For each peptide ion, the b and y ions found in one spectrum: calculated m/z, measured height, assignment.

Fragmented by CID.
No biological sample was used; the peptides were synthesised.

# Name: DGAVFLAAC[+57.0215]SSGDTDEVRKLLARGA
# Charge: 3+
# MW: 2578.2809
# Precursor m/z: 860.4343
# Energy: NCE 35
988.995,999 y19^2;
1119.071,795 y21^2;
953.476,753 y18^2;
1045.537,522 y20^2;
990.460,450 b19^2;
917.957,440 y17^2;
837.942,302 y16^2;
794.426,175 y15^2;
664.886,175 y12^2;
1047.002,160 b20^2;
750.910,147 y14^2;
926.413,137 b18^2;
1168.605,100 y22^2;
674.351,83 b7;
603.314,79 b6;
745.388,70 b8;
490.230,58 b5;
343.161,53 b4;
728.478,39 y7;
905.419,37 b9;
1112.690,35 y10;
992.451,34 b10;
1103.544,31 b21^2;
556.849,30 y10^2;
600.383,29 y6;
492.327,23 y9^2;
983.647,22 y9;
614.362,19 y11^2;
1079.483,18 b11;
487.299,16 y5;
244.093,16 b3;
244.153,16 y5^2;
884.579,15 y8;
1251.531,13 b13;
374.215,11 y4;
1136.504,11 b12;
1328.765,10 y12;
1232.634,7 y24^2;
1139.063,7 b22^2;
1204.124,7 y23^2;
722.399,7 y13^2;
1245.624,6 b24^2;
303.178,4 y3;
1467.606,3 b15;
1227.717,2 y11;
1352.579,2 b14;
1596.648,1 b16;
1443.791,1 y13;
1851.818,1 b18;
1674.877,1 y16;
1587.845,1 y15

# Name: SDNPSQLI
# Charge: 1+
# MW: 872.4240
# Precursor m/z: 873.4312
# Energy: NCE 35
742.337,999 b7;
629.253,406 b6;
557.329,342 y5;
671.372,116 y6;
501.194,15 b5;
373.245,12 y3;
317.109,9 b3;
414.162,7 b4;
460.277,4 y4;
245.186,1 y2

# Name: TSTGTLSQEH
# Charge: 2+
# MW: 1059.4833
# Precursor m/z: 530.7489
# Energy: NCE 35
500.210,999 y4;
436.709,771 y8^2;
872.411,641 y8;
771.363,607 y7;
613.294,500 y5;
714.342,232 y6;
413.178,149 y3;
561.288,144 b6;
480.225,140 y9^2;
189.087,119 b2;
285.119,67 y2;
448.204,59 b5;
905.421,38 b9;
776.378,35 b8;
347.156,31 b4;
648.320,27 b7;
357.674,19 y6^2;
959.443,16 y9;
290.135,16 b3;
156.077,13 y1;
386.185,8 y7^2

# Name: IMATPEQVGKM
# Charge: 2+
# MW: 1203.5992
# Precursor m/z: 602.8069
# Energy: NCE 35
960.482,999 y9;
788.397,906 y7;
889.445,347 y8;
245.132,331 b2;
417.217,310 b4;
927.460,236 b9;
335.175,202 y3;
870.439,193 b8;
316.169,144 b3;
445.226,131 y8^2;
771.371,126 b7;
546.265,125 y10^2;
528.281,112 b10^2;
434.243,108 y4;
562.302,74 y5;
394.702,69 y7^2;
1055.555,59 b10;
1091.522,57 y10;
278.153,43 y2;
480.745,34 y9^2;
643.312,28 b6;
514.269,15 b5;
346.176,13 y6^2;
691.344,13 y6

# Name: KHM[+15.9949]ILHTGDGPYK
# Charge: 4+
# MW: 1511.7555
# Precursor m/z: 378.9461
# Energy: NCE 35
369.177,999 y7^2;
369.519,999 b10^3;
310.176,922 y2;
416.541,792 y11^3;
204.118,727 y3^2;
553.774,725 b10^2;
407.229,632 y3;
464.250,620 y4;
350.511,556 b9^3;
579.277,392 y5;
232.629,366 y4^2;
494.248,348 y9^2;
292.140,288 y8^3;
462.227,274 y12^3;
388.715,273 b6^2;
147.113,260 y1;
456.224,229 b12^3;
636.299,225 y6;
312.169,215 b8^3;
293.162,202 b7^3;
367.529,166 y10^3;
266.161,153 b2;
602.301,134 b11^2;
550.790,121 y10^2;
525.263,121 b9^2;
624.308,114 y11^2;
437.706,87 y8^2;
467.750,83 b8^2;
401.869,77 b11^3;
413.197,68 b3;
207.102,49 b3^2;
318.653,42 y6^2;
263.644,38 b4^2;
737.346,33 y7;
526.281,27 b4;
320.186,26 b5^2;
290.142,25 y5^2;
329.835,25 y9^3;
639.365,22 b5;
133.584,22 b2^2;
259.479,14 b6^3;
439.239,13 b7^2;
176.098,8 b4^3;
138.404,7 b3^3;
874.405,5 y8;
213.793,4 b5^3;
776.424,1 b6;
987.489,1 y9